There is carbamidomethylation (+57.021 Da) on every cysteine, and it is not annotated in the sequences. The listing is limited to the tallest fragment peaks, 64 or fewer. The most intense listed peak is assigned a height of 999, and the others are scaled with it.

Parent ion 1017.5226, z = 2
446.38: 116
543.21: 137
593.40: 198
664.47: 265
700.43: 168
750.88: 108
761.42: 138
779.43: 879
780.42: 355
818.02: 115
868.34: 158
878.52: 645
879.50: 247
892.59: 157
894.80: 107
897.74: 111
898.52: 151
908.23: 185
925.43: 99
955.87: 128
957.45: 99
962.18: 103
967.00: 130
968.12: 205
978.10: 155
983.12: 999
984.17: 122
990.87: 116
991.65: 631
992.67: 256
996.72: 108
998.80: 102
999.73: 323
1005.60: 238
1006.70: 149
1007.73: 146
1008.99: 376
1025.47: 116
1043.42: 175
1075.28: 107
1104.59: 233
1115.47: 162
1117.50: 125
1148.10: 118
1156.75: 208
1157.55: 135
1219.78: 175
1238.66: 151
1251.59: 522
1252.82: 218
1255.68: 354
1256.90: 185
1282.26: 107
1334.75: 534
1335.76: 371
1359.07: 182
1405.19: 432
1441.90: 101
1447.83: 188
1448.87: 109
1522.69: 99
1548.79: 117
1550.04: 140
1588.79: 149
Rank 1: LAN[Deamidated]GETLDDILVDAFATVR, 85%
Modified residues: deamidation on N3; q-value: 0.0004; Protein: Protein translocase subunit SecA (secA, A0ABT5UN56); Position in protein: 51-69; Protein's organism: Eubacterium limosum; Precursor neutral mass: 2033.031 Da
Matched peaks: 446.38 y4; 593.40 y5; 664.47 y6; 700.43 b7; 761.42 y7-H2O; 779.43 y7; 780.42 y7 13C; 878.52 y8; 879.50 y8 13C; 991.65 y9; 992.67 y9 13C; 1008.99 p-H2O^2; 1025.47 b10-H2O; 1043.42 b10; 1104.59 y10; 1156.75 b11; 1157.55 b11 13C; 1219.78 y11; 1238.66 b12-NH3; 1255.68 b12; 1334.75 y12; 1335.76 y12 13C; 1441.90 b14; 1447.83 y13; 1448.87 y13 13C; 1548.79 y14; 1588.79 b15

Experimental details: Organism of origin: Eubacterium limosum. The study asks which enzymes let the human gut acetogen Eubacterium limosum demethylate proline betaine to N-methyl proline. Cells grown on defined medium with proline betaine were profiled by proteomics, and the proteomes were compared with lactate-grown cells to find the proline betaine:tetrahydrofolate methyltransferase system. The sample: strain: ATCC 8486; material: cells; medium: defined medium with 50 mM proline betaine; treatment: growth substrate proline betaine. Digested with trypsin. For these measurements the instrument was Orbitrap Fusion. MS2 resolution: low (0.5 m/z tolerance).